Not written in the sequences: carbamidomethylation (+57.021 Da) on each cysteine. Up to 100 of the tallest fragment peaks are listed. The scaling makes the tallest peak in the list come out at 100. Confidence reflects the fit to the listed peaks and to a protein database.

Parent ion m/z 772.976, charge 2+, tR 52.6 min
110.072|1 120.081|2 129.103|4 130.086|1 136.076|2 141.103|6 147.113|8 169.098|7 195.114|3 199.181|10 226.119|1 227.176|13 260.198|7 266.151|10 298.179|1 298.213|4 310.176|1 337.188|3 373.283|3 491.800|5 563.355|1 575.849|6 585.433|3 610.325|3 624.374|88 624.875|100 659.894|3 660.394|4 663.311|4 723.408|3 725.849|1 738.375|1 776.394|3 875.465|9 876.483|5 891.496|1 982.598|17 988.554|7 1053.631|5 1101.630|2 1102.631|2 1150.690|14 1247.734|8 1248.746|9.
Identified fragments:
| m/z | ion |
|---|---|
| 129.103 | y(1)-H2O |
| 130.086 | y(1)-NH3 |
| 141.103 | internal AP-CO |
| 147.113 | y(1) |
| 169.098 | internal AP |
| 195.114 | internal PP |
| 199.181 | a(2) |
| 226.119 | internal APG |
| 227.176 | b(2) |
| 260.198 | y(2) |
| 266.151 | internal APP |
| 298.213 | b(3) |
| 337.188 | internal APPA |
| 373.283 | y(3) |
| 491.800 | y(9)++ |
| 563.355 | b(6) |
| 575.849 | y(11)++ |
| 585.433 | y(5) |
| 610.325 | internal PGQDLV |
| 624.374 | y(12)++ |
| 624.875 | y(12)++ isotope |
| 659.894 | y(13)++ |
| 660.394 | y(13)++ isotope |
| 982.598 | y(9) |
| 1053.631 | y(10) |
| 1150.690 | y(11) |
| 1247.734 | y(12) |
| 1248.746 | y(12) isotope |
Best candidate: LLAPPAPGQDLVILK
Chance of being right: 0.99
Mods: none; Elemental formula: C73H125N17O19; Intensity explained: 88%; Bonds covered: 9 of 14; Source protein: ATPase PAAT (PAAT, Q9H8K7); Protein's organism: Homo sapiens; Precursor neutral mass: 1543.937 Da; Order not shown by the fragments: P7-D10, L11-V12

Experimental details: Organism: Homo sapiens. The experiment used HCD for fragmentation.